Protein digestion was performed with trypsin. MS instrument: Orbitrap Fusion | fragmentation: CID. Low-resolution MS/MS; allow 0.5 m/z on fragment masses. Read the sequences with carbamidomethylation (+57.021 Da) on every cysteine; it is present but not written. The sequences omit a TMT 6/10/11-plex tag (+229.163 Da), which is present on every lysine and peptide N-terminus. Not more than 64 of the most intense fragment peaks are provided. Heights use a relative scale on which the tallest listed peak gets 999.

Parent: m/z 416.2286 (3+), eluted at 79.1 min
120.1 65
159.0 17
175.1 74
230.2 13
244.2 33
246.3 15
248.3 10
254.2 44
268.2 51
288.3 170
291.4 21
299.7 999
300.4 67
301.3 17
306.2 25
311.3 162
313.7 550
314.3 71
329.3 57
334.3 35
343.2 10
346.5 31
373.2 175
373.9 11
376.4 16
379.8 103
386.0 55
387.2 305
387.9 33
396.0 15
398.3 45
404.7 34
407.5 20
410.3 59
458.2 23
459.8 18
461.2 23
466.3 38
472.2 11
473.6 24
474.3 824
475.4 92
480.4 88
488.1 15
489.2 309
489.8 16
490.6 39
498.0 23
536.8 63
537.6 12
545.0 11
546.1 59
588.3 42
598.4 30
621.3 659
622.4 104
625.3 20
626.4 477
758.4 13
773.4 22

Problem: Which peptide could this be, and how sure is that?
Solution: VCHFWLR (confidence 99%)

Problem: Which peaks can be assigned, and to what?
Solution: 474.3 is y(3), 621.3 is y(4), 313.7 is b(3)^2, 626.4 is b(3), 489.2 is b(2), 387.2 is b(4)^2, 288.3 is y(2), 311.3 is y(4)^2, 622.4 is y(4) M+1, 379.8 is y(5)^2, 475.4 is y(3) M+1, 480.4 is b(5)^2, 175.1 is y(1), 120.1 is imm F, 536.8 is b(6)^2, 329.3 is b(1), 598.4 is a(3), 461.2 is a(2), 773.4 is b(4)

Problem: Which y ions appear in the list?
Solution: y1, y2, y3, y4 and y5.

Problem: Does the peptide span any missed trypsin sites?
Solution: None.